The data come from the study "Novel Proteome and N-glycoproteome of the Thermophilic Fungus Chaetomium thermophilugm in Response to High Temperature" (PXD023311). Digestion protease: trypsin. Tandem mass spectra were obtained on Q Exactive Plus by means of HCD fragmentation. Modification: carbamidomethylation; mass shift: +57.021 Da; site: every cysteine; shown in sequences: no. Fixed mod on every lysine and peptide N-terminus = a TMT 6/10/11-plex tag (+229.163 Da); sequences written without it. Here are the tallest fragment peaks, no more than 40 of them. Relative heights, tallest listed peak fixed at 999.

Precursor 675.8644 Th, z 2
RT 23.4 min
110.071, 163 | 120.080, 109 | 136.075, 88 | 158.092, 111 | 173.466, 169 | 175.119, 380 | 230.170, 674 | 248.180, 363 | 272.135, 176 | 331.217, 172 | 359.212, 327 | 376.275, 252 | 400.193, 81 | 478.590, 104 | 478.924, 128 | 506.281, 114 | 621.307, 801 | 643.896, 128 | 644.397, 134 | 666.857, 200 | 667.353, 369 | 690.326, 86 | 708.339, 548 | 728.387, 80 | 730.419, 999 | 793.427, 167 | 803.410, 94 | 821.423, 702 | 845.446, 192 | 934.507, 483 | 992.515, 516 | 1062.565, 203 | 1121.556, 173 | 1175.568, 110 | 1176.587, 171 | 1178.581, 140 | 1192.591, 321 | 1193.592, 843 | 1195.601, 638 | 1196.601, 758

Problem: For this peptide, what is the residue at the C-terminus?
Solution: It is arginine (R).

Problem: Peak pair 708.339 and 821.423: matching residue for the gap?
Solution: The peaks are 113.084 apart, matching leucine or isoleucine (L/I) with residue mass 113.084.

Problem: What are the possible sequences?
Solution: EFDSILQNR, probability 0.99

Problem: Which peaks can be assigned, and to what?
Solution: 730.419: y6, 621.307: b3, 821.423: b5, 230.170: whole tag, 708.339: b4, 992.515: y8, 934.507: b6, 175.119: y1, 667.353: precursor-NH3 2+, 359.212: b1, 1062.565: b7, 666.857: precursor-H2O 2+, 845.446: y7, 272.135: y2-NH3, 331.217: a1, 793.427: a5, 506.281: b2, 158.092: y1-NH3, 120.080: immonium F, 803.410: b5-H2O, 690.326: b4-H2O, 400.193: y3-NH3